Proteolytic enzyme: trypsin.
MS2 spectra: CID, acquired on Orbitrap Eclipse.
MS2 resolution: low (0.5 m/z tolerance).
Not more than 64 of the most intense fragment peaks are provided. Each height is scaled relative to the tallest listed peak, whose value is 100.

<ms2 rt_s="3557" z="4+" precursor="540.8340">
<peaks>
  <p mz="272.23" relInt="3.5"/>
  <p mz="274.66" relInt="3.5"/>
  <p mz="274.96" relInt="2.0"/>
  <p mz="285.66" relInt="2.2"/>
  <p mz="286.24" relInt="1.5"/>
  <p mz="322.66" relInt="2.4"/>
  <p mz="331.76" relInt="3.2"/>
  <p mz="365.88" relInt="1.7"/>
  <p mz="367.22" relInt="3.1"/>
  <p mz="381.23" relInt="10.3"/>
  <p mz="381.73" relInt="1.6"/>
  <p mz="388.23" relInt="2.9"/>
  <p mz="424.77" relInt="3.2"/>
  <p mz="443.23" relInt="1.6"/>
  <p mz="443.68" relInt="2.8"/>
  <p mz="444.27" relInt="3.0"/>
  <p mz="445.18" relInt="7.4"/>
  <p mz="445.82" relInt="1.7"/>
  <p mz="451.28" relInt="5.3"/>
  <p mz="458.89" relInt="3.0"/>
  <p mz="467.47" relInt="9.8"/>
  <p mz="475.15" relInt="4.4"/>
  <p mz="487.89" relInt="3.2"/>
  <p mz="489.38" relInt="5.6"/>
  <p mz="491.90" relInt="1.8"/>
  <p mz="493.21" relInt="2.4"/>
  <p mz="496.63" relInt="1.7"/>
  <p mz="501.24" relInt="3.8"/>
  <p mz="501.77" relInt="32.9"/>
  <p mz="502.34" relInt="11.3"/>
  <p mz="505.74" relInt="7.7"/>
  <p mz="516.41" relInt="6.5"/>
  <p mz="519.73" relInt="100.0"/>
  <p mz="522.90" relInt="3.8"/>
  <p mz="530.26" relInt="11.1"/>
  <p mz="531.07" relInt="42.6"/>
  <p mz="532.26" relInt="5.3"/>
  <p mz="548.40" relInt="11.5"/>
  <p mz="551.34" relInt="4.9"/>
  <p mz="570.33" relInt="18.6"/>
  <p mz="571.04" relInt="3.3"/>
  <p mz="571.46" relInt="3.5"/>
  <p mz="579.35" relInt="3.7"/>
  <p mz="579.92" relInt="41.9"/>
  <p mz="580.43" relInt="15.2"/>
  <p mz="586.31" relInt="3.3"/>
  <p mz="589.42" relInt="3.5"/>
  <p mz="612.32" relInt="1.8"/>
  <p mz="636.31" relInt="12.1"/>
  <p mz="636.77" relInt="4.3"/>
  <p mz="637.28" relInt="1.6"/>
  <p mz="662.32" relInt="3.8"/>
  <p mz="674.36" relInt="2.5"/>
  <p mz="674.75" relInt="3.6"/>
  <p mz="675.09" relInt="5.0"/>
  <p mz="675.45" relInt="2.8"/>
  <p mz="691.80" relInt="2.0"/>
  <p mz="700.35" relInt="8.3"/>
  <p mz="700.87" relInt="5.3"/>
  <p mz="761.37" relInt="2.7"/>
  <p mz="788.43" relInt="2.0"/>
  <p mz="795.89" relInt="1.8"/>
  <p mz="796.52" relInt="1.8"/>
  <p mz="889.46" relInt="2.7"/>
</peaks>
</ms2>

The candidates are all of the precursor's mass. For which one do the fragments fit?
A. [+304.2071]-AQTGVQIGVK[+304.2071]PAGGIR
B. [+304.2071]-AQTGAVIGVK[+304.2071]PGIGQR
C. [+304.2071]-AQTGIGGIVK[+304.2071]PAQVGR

Choose A, [+304.2071]-AQTGVQIGVK[+304.2071]PAGGIR. How many b and y ions match? 14 for A, 5 for B and 9 for C.

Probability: 99%
Fragment ions:
| m/z | ion |
|---|---|
| 519.73 | y13^3 |
| 579.92 | y9^2 or b9^2 |
| 501.77 | y7^2 or b7^2 |
| 570.33 | y6 |
| 636.31 | y10^2 |
| 530.26 | b8^2 |
| 467.47 | y11^3 |
| 700.35 | y11^2 |
| 551.34 | y8^2 |
| 662.32 | b4 |
| 761.37 | b5 |
| 889.46 | b6 |